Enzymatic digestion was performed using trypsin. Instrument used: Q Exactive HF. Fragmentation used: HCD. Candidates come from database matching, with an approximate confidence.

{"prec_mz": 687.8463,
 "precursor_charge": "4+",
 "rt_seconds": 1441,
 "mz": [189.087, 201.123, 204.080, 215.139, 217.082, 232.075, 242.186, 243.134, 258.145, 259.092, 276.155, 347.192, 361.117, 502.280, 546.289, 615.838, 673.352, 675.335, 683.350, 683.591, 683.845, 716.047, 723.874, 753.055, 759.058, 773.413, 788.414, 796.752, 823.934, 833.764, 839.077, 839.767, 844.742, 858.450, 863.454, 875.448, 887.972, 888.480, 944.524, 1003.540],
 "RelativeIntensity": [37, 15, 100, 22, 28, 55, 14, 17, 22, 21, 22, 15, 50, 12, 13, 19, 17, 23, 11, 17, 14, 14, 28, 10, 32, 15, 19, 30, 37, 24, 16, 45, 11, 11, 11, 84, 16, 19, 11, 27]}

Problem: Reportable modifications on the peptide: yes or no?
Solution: Yes, carbamidomethylation on C1 and deamidation on N13.

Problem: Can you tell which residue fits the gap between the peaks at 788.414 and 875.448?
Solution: A residue mass of 87.032, that of serine (S), matches the observed gap of 87.034.

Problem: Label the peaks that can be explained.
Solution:
y(2) +EK: 276.155
y(3) +A: 347.192
y(5) +AQ: 546.289
y(6) +E: 675.335
y(7) +L: 788.414
y(8) +S: 875.448
y(9) +K: 1003.540
y(9)²⁺: 502.280
y(11)²⁺ +NL: 615.838
y(12)²⁺ +N(deam): 673.352
y(13)²⁺ +T: 723.874
y(14)²⁺ +V: 773.413
y(15)²⁺ +T: 823.934
y(16)²⁺ +K: 887.972
y(17)²⁺ +L: 944.524
y(19)³⁺ +EE: 716.047
y(20)³⁺ +E: 759.058
y(21)³⁺ +L: 796.752
y(22)³⁺ +E: 839.767
y(23)³⁺ +A: 863.454
b(2) +C(cam)A: 232.075
b(3) +E: 361.117
y(2)-H2O: 258.145
a(2): 204.080
precursor-H2O⁴⁺: 683.350
precursor-NH3⁴⁺: 683.591
internal TN(deam)-CO: 189.087
internal TV: 201.123
internal EL-CO: 215.139
internal TN(deam): 217.082
internal LK: 242.186
internal EL: 243.134
internal EE: 259.092
precursor-NH3⁴⁺+i: 683.845
y(16)²⁺+i: 888.480

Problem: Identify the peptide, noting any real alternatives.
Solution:
1. C(cam)AELEEELKTVTN(deam)NLKSLEAQAEK, probability 85%
2. C(cam)AELEEELKTVTNN(deam)LKSLEAQAEK, probability 10%